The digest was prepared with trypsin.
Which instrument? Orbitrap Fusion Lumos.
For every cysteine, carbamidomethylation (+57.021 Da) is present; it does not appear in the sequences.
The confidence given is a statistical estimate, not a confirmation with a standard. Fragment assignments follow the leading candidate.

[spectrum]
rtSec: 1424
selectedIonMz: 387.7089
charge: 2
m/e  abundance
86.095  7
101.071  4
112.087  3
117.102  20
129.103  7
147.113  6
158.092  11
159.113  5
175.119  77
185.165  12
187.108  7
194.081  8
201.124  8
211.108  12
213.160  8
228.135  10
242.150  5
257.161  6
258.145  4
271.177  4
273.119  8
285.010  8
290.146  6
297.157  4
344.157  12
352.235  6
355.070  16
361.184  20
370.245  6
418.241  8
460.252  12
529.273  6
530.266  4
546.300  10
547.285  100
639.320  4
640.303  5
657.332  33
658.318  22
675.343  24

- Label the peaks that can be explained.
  {"175.119": "y1 +R", "290.146": "y2 +D", "361.184": "y3 +A", "460.252": "y4 +V", "547.285": "y5 +S", "675.343": "y6 +Q", "228.135": "b2 +VQ", "158.092": "y1-NH3", "273.119": "y2-NH3", "344.157": "y3-NH3", "529.273": "y5-H2O", "657.332": "y6-H2O", "658.318": "y6-NH3", "211.108": "b2-NH3", "297.157": "b3-H2O", "159.113": "int. SV-CO", "187.108": "int. SV", "258.145": "int. SVA", "101.071": "Imm-Q", "112.087": "Imm-R-NH3"}

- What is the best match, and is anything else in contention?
  #1 VQSVADR (high, 99%)

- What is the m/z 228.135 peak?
  It is b2 at m/z 228.135: the first 2 residues (VQ), charge 1+.

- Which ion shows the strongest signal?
  m/z 547.285: y5, the last 5 residues (SVADR), charge 1+.